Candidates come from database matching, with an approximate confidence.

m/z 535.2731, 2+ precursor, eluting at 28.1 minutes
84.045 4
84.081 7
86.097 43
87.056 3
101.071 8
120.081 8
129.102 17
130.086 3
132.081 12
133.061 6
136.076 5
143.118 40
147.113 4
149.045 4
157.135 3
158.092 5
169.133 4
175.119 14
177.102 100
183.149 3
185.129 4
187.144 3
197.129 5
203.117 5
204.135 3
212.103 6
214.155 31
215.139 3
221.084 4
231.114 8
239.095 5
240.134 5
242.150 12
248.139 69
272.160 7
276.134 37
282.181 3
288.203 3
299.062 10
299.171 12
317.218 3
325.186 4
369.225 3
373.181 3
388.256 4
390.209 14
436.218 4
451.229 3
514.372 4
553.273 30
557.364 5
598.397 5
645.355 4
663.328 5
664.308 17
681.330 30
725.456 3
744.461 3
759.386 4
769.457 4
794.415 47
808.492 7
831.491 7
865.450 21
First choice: [Carbamidomethyl]-FAIQYGTGR
Assignment confidence: 85%
Modifications: carbamidomethylation on the N-terminus
Elemental formula: C48H72N14O14
Calculated mass: 1068.5352 Da
Taxon: Mus musculus
Neutral mass: 1068.532 Da
Matched peaks: a1 = 177.102; a2 = 248.139; y7 = 794.415; immonium L/I = 86.097; b2 = 276.134; internal-IQ-CO = 214.155; y6 = 681.330; y5 = 553.273; y8 = 865.450; y6-NH3 = 664.308; y1 = 175.119; y4 = 390.209; internal-IQ = 242.150; immonium F = 120.081; immonium Q = 101.071; y1-NH3 = 158.092; immonium Y = 136.076; immonium Q-NH3 = 84.045; internal-AI = 185.129; internal-AI-CO = 157.135; y4-NH3 = 373.181

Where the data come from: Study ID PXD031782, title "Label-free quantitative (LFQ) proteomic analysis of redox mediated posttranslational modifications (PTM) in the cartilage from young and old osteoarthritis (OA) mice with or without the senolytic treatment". The biological material was derived from Mus musculus. Conditions of this sample: strain: C57BL/6; material: knee joint cartilage; health: osteoarthritis (anterior cruciate ligament transection). Digested with trypsin. Instrument: Q Exactive HF.